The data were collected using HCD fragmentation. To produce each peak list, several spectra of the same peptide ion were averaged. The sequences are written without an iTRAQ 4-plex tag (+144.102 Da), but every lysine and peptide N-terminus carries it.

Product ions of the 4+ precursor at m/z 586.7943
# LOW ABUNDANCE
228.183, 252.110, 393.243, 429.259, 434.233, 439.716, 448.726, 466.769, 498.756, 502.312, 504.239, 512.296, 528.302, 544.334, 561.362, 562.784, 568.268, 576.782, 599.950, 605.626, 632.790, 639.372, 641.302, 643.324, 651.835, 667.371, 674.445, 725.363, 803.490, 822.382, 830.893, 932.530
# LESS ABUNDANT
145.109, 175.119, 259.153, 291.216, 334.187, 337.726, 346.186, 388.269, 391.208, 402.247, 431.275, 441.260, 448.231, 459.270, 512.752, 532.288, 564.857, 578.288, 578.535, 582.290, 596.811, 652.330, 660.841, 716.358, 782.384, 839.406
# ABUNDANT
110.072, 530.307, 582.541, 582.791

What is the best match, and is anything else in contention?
{"NSLAHNNEQEMEELNKR": "very high"}

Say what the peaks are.
175.119,y1
561.362,y3
674.445,y4
337.726,y4++
803.490,y5
402.247,y5++
932.530,y6
466.769,y6++
532.288,y7++
596.811,y8++
660.841,y9++
725.363,y10++
782.384,y11++
839.406,y12++
605.626,y13+++
259.153,b1
346.186,b2
459.270,b3
530.307,b4
667.371,b5
334.187,b5++
391.208,b6++
448.231,b7++
512.752,b8++
576.782,b9++
641.302,b10++
544.334,y3-NH3
393.243,y5-H2O++
651.835,y9-H2O++
652.330,y9-NH3++
716.358,y10-H2O++
830.893,y12-NH3++
441.260,b3-H2O
512.296,b4-H2O
439.716,b7-NH3++
504.239,b8-NH3++
568.268,b9-NH3++
632.790,b10-NH3++
431.275,a3
502.312,a4
639.372,a5
582.290,prec-H2O++++
582.541,prec-NH3++++
252.110,int(HN)
110.072,imm(H)
145.109,whole tag
448.726,b7++ 13C
582.791,prec-NH3++++ 13C

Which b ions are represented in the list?
b1, b2, b3, b4, b5, b6, b7, b8, b9 and b10.